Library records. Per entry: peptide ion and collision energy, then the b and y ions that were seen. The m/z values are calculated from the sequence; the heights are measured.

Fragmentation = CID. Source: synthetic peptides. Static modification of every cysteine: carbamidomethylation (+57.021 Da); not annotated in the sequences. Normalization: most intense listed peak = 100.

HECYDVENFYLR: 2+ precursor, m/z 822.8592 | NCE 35
[
267.109;16% b2,
288.203;2% y2,
421.214;1% y6^2,
427.139;4% b3,
451.266;8% y3,
467.174;1% b7^2,
524.195;1% b8^2,
528.261;1% y8^2,
590.203;5% b4,
597.730;1% b9^2,
598.335;9% y4,
679.261;1% b10^2,
689.808;1% y10^2,
705.230;29% b5,
712.378;24% y5,
735.803;1% b11^2,
754.330;2% y11^2,
804.298;26% b6,
841.420;31% y6,
933.341;11% b7,
940.489;47% y7,
1047.384;5% b8,
1055.516;32% y8,
1194.452;8% b9,
1218.579;42% y9,
1357.515;5% b10,
1378.610;100% y10,
1470.599;6% b11,
1507.652;27% y11
]

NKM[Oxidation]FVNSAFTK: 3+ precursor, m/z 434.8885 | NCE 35
[
147.113;2% y1,
195.594;1% b3^2,
198.118;1% y3^2,
243.145;2% b2,
248.160;2% y2,
269.128;3% b4^2,
277.153;2% y5^2,
318.662;76% b5^2,
334.174;18% y6^2,
375.684;16% b6^2,
383.708;3% y7^2,
390.181;4% b3,
395.229;17% y3,
419.200;12% b7^2,
454.718;5% b8^2,
457.243;2% y8^2,
466.266;14% y4,
528.253;2% b9^2,
530.760;11% y9^2,
537.249;33% b4,
553.298;27% y5,
578.776;4% b10^2,
594.808;6% y10^2,
636.317;14% b5,
667.341;100% y6,
750.360;2% b6,
766.409;1% y7,
837.392;1% b7,
908.429;1% b8,
913.478;1% y8,
1060.513;1% y9
]

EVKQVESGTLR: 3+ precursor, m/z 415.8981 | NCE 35
[
175.119;6% y1,
179.110;1% b3^2,
195.129;1% y3^2,
223.640;2% y4^2,
229.118;4% b2,
243.140;1% b4^2,
267.156;28% y5^2,
288.203;15% y2,
292.674;1% b5^2,
331.677;8% y6^2,
357.195;11% b6^2,
357.213;11% b3,
381.211;6% y7^2,
389.251;14% y3,
400.711;6% b7^2,
429.222;1% b8^2,
445.241;1% y8^2,
446.272;32% y4,
479.746;5% b9^2,
485.272;5% b4,
509.288;14% y9^2,
533.304;100% y5,
536.288;2% b10^2,
584.340;2% b5,
662.347;6% y6,
713.383;2% b6,
761.415;1% y7,
800.415;1% b7,
857.436;1% b8,
889.474;1% y8
]

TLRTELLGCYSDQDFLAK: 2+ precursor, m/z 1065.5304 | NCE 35
[
331.234;8% y3,
371.240;6% b3,
472.288;5% b4,
478.302;46% y4,
593.329;12% y5,
601.330;27% b5,
604.311;1% b10^2,
623.774;1% y10^2,
652.285;2% y11^2,
705.340;12% b12^2,
714.414;26% b6,
721.388;62% y6,
765.369;2% y13^2,
769.369;4% b13^2,
827.499;73% b7,
829.890;9% y14^2,
836.415;10% y7,
880.414;4% y15^2,
884.520;18% b8,
900.417;12% b15^2,
923.447;19% y8,
956.959;10% b16^2,
958.465;22% y16^2,
992.478;10% b17^2,
1044.551;38% b9,
1086.510;15% y9,
1207.614;26% b10,
1246.541;7% y10,
1294.646;22% b11,
1303.562;33% y11,
1409.673;100% b12,
1416.646;9% y12,
1529.730;15% y13,
1537.732;9% b13,
1652.758;70% b14,
1658.773;1% y14,
1759.821;5% y15,
1799.827;14% b15,
1912.911;21% b16,
1915.922;4% y16,
1983.948;9% b17
]

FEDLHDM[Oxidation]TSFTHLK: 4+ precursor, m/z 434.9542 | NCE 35
[
130.602;1% y2^2,
133.090;1% y3^3,
147.113;3% y1,
166.773;1% y4^3,
199.132;4% y3^2,
215.795;1% y5^3,
244.806;3% y6^3,
260.197;5% y2,
277.118;19% b2,
321.648;8% b5^2,
323.190;4% y5^2,
366.706;7% y6^2,
379.161;6% b6^2,
392.145;19% b3,
397.256;11% y3,
411.529;8% y10^3,
417.229;27% y7^2,
449.224;36% y11^3,
452.679;2% b7^2,
487.566;100% y12^3,
490.747;2% y8^2,
493.207;3% b12^3,
498.303;18% y4,
503.203;11% b8^2,
505.229;1% b4,
530.580;33% y13^3,
530.901;33% b13^3,
546.719;6% b9^2,
548.261;5% y9^2,
616.790;9% y10^2,
620.253;1% b10^2,
642.288;2% b5,
645.372;16% y5,
673.332;3% y11^2,
730.846;1% y12^2,
732.404;3% y6,
739.306;2% b12^2,
757.315;1% b6,
833.452;1% y7,
904.351;1% b7,
980.487;1% y8,
1005.398;1% b8
]

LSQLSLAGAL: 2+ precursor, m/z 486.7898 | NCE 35
[
201.123;95% b2,
203.139;3% y2,
260.160;40% y3,
329.182;3% b3,
331.198;2% y4,
444.282;7% y5,
529.298;7% b5,
531.314;26% y6,
642.382;21% b6,
644.398;1% y7,
713.419;17% b7,
770.441;4% b8,
772.456;100% y8,
841.478;23% b9,
859.488;16% y9
]

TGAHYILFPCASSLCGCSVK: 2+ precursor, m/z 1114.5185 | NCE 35
[
333.213;1% y3,
367.172;1% b4,
493.244;1% y4,
530.236;5% b5,
534.744;1% y10^2,
550.265;2% y5,
614.760;2% y11^2,
616.300;2% b11^2,
643.320;12% b6,
663.286;1% y12^2,
703.332;4% b13^2,
710.296;5% y6,
736.820;14% y13^2,
756.404;19% b7,
759.874;4% b14^2,
793.362;6% y14^2,
823.380;100% y7,
868.400;3% b16^2,
903.472;43% b8,
910.412;5% y8,
931.436;5% y16^2,
948.416;9% b17^2,
997.444;6% y9,
999.965;6% y17^2,
1000.525;6% b9,
1035.484;2% y18^2,
1041.466;2% b19^2,
1063.995;2% y19^2,
1068.481;11% y10,
1160.556;2% b10,
1228.512;2% y11,
1231.593;2% b11,
1318.625;2% b12,
1325.565;59% y12,
1405.657;2% b13,
1472.633;32% y13,
1518.741;1% b14,
1585.717;17% y14,
1678.772;3% b15,
1698.801;9% y15,
1861.865;4% y16,
1895.824;1% b17,
1982.856;1% b18
]

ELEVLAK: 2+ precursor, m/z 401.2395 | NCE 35
[
147.113;10% y1,
218.150;54% y2,
243.134;2% b2,
280.176;2% y5^2,
331.234;100% y3,
336.718;1% y6^2,
372.177;1% b3,
430.302;21% y4,
471.245;1% b4,
559.345;12% y5,
584.329;1% b5,
655.366;2% b6,
672.429;3% y6
]

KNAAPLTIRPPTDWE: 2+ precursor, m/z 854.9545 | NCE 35
[
243.145;1% b2,
314.182;4% b3,
334.140;2% y2,
385.219;12% b4,
405.248;1% b8^2,
449.167;1% y3,
482.272;3% b5,
483.298;1% b9^2,
507.256;1% y8^2,
550.214;3% y4,
580.351;1% b11^2,
595.356;6% b6,
614.322;2% y10^2,
647.267;2% y5,
662.848;8% y11^2,
688.388;100% b13^2,
696.404;8% b7,
698.367;5% y12^2,
744.320;41% y6,
781.428;20% b14^2,
809.488;17% b8,
900.421;22% y7,
965.589;27% b9,
1013.505;12% y8,
1062.642;3% b10,
1114.553;18% y9,
1159.695;1% b11,
1227.637;4% y10,
1260.742;1% b12,
1324.690;98% y11,
1375.769;4% b13,
1395.727;11% y12,
1466.764;8% y13,
1561.849;1% b14,
1580.807;8% y14
]

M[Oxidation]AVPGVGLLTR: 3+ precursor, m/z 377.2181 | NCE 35
[
175.119;3% y1,
195.129;2% y3^2,
219.080;1% b2,
251.671;9% y4^2,
276.167;22% y2,
280.182;43% y5^2,
329.716;2% y6^2,
389.251;93% y3,
406.753;1% y8^2,
415.201;1% b4,
456.287;2% y9^2,
472.222;31% b5,
491.806;2% y10^2,
502.335;10% y4,
559.356;25% y5,
571.291;59% b6,
628.312;100% b7,
741.396;9% b8
]

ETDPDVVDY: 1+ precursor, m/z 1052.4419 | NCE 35
[
297.108;1% y2,
346.124;1% b3,
396.177;1% y3,
443.177;1% b4,
495.245;1% y4,
558.204;2% b5,
610.272;1% y5,
657.273;54% b6,
707.325;34% y6,
756.341;100% b7,
822.352;9% y7,
871.368;36% b8,
923.399;1% y8
]